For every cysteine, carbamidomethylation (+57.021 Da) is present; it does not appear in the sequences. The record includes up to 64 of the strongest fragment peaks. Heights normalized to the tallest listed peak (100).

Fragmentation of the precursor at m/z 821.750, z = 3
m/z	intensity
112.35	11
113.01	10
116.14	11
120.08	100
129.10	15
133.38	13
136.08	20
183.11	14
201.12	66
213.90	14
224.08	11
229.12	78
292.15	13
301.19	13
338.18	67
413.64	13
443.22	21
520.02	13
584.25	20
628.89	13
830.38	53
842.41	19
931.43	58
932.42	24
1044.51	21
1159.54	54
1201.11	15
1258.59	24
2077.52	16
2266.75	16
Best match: DIVDFFAGLNIVDITFVMDYR, probability 90%
Formula: C115H171N25O33S
Intensity explained: 70%
Stretches of unproven order: D1-I2, V3-D4, F5-I11, F16-V17, M18-D19, Y20-R21
Peaks accounted for: y_2 = 338.18 | y_4 = 584.25 | y_6 = 830.38 | y_7 = 931.43 | y_8 = 1044.51 | y_9 = 1159.54 | y_10 = 1258.59 | b_2 = 229.12 | b_4 = 443.22 | a_2 = 201.12 | imm F = 120.08 | imm Y = 136.08

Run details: The material is from Homo sapiens. The protein sample was treated with trypsin for digestion. Ions fragmented via HCD.